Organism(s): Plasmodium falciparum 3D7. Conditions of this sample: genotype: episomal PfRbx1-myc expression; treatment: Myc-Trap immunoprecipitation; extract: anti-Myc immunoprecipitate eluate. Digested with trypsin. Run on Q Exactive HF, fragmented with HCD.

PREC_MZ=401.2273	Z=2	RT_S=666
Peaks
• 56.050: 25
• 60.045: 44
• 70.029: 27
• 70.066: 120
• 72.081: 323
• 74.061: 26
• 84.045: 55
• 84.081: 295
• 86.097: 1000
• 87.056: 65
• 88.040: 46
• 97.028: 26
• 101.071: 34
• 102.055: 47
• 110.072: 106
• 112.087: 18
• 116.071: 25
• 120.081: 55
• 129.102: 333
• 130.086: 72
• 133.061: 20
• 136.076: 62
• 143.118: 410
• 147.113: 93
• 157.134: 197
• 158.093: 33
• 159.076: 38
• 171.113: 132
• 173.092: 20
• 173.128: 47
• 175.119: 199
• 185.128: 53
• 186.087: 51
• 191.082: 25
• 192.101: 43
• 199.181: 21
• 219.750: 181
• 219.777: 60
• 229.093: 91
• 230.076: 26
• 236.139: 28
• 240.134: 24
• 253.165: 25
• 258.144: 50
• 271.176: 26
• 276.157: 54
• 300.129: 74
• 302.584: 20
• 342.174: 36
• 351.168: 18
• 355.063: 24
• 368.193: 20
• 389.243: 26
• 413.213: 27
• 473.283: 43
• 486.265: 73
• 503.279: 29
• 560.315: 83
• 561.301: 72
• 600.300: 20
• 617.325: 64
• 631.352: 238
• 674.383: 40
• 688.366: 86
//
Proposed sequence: LANNIEK (confidence 0.90)
Modifications: none; Chemical formula: C34H60N10O12; Share of listed intensity explained: 48%; Backbone bonds with an ion: 6 of 6; Source protein: High molecular weight rhoptry protein 2 (RhopH2, C0H571); Location: 863-869; Organism: Plasmodium falciparum; Measured neutral mass: 800.440 Da; Order not fixed by the main ion series: none
Peaks accounted for: immonium E-18 = 84.05, immonium K-17 = 84.08, immonium L/I = 86.10, immonium N = 87.06, immonium E = 102.06, y1-18 = 129.10, y1-17 = 130.09, y1 = 147.11, a2 = 157.13, b2 = 185.13, y2-18 = 258.14, a3 = 271.18, y2 = 276.16, internal ANN = 300.13, y3 = 389.24, b4 = 413.21, y4-17 = 486.27, y4 = 503.28, y5-17 = 600.30, y5 = 617.33, y6 = 688.37